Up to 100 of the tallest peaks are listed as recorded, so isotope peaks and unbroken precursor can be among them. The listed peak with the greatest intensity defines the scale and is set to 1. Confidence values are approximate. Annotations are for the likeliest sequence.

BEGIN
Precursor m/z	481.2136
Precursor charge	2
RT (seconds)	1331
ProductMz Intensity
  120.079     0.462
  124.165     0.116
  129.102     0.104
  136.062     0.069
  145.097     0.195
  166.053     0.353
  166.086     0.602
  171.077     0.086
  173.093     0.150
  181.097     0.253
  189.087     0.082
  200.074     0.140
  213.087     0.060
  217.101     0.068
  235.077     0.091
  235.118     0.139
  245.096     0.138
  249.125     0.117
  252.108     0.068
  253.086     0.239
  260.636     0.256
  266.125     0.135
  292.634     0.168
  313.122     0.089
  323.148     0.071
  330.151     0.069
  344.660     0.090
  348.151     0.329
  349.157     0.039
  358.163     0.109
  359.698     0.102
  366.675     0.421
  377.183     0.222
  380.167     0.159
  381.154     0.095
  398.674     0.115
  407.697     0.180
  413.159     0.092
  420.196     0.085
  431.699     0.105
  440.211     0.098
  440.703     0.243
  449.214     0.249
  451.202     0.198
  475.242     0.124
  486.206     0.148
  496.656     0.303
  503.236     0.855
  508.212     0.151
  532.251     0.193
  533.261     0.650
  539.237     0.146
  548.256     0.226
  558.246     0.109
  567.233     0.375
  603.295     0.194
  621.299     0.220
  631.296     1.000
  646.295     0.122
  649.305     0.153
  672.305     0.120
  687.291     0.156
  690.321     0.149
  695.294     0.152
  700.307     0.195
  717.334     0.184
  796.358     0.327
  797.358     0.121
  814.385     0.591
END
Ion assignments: 120.079 (imm F), 166.086 (y1), 181.097 (b2-CH4SO), 217.101 (a2), 245.096 (b2), 249.125 (y2-H2O), 323.148 (internal ANH), 348.151 (b6++), 377.183 (y3-H2O), 380.167 (internal NHQ), 398.674 (b7++), 407.697 (y7++), 420.196 (internal PANH), 449.214 (parent-CH4SO++), 451.202 (internal ANHQ), 503.236 (b5-CH4SO), 532.251 (y4), 539.237 (a5), 548.256 (internal PANHQ), 567.233 (b5), 631.296 (b6-CH4SO), 646.295 (y5), 649.305 (internal PANHQT), 695.294 (b6), 700.307 (y6-NH3), 717.334 (y6), 814.385 (y7)
Interpretation: M[Oxidation]PANHQTF
Match confidence: 0.99
PTMs: oxidation on M1; Explained intensity: 52%; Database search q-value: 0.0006; Source protein: Atos homolog protein A (ATOSA, Q32MH5); Position in protein: 981-988; Species: Homo sapiens; Stretches of unproven order: none

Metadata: Sample organism: Homo sapiens. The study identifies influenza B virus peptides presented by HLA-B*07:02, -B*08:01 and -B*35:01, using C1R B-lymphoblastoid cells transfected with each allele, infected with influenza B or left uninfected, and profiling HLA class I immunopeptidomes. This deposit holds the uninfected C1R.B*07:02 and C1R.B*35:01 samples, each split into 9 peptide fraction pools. Conditions of this sample: strain: C1R.B*35:01; material: B-lymphoblastoid cells; genotype: transfected with HLA-B*35:01; treatment: uninfected; extract: HLA class I peptides immunopurified with W6/32 antibody; fraction: pool 1. Note that the peptides were measured with no protease digestion. Instrument of acquisition: Q Exactive.